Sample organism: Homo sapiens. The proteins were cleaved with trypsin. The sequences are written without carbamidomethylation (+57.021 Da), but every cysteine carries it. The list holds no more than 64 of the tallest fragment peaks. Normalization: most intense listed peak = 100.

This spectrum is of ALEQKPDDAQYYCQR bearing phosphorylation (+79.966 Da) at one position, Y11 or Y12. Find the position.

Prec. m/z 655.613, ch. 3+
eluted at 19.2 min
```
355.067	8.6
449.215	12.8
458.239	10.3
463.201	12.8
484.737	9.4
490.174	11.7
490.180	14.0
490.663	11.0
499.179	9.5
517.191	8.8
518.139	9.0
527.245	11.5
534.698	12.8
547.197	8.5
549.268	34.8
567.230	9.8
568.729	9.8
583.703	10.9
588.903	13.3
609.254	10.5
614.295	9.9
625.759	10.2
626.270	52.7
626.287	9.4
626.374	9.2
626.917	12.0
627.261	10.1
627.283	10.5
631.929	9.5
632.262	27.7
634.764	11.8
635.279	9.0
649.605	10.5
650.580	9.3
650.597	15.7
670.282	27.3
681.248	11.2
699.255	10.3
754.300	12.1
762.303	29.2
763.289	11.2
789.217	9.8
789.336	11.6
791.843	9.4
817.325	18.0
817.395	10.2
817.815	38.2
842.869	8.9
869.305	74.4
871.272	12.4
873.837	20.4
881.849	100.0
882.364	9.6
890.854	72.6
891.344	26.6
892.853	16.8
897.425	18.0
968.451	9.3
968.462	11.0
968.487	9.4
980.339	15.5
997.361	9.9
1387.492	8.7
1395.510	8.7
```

Compatible with y4 at 626.270 and b11(2+) at 670.282: Y11. Not compatible: Y12. Site assignment: Y11 (ALEQKPDDAQY(ph)YCQR).

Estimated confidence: firm, 99%
Annotated peaks: b8(2+) 449.22, y3 463.20, b9(2+) 484.74, y6-NH3(2+) 490.66, y6(2+) 499.18, y7(2+) 534.70, y8-NH3(2+) 583.70, y4-NH3 609.25, y4 626.27, y14(3+) 631.93, p-H2O(3+) 649.61, b11(2+) 670.28, y11(2+) 762.30, y12-H2O(2+) 817.33, y12-NH3(2+) 817.82, y5 869.31, y13-H2O(2+) 881.85, y13(2+) 890.85, b8 897.43, b9 968.46, y6-NH3 980.34, y6 997.36, y10 1395.51